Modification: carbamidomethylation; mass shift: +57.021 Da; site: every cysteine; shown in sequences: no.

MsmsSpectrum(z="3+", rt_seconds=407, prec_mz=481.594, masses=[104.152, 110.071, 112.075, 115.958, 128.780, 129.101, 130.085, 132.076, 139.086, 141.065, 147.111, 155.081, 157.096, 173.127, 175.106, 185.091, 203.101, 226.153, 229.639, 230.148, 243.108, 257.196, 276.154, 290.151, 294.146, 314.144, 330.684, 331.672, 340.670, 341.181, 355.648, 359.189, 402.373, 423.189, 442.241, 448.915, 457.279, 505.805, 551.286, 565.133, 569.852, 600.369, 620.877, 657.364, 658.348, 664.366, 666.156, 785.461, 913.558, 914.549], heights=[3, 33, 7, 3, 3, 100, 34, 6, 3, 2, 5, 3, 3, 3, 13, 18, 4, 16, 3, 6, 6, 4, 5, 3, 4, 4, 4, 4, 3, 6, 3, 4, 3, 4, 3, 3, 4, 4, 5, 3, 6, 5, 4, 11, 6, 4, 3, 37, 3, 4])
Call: KNQAHTVIKEM[+15.9949]K [99%]
Mods: oxidation on M11
Explained intensity: 51%
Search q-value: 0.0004
Organism: Streptomyces coelicolor
Peaks accounted for: 110.071 is imm H | 129.101 is y1-H2O | 130.085 is y1-NH3 | 147.111 is y1 | 230.148 is y2-CH4SO | 290.151 is b5(2+) | 294.146 is y2 | 314.144 is internal NQA | 331.672 is b6-H2O(2+) | 340.670 is b6(2+) | 359.189 is y3-CH4SO | 423.189 is y3 | 442.241 is b4 | 551.286 is y4 | 600.369 is y5-CH4SO | 664.366 is y5

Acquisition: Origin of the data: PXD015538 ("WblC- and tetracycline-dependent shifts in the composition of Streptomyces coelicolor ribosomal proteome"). The sample was prepared from Streptomyces coelicolor A3(2). The study tests whether the antibiotic-responsive transcription factor WblC (WhiB7) changes the protein composition of ribosomes during tetracycline stress in Streptomyces coelicolor. 70S ribosome fractions from untreated wild type, tetracycline-treated wild type and tetracycline-treated ΔwblC cells were compared by label-free quantitative proteomics. Conditions of this sample: strain: A3(2); material: 70S ribosome fraction; genotype: wblC deletion mutant; treatment: tetracycline; dose: 0.25 µg/ml; time: 2 h. Digestion: trypsin. MS instrument: Q Exactive | fragmentation: HCD.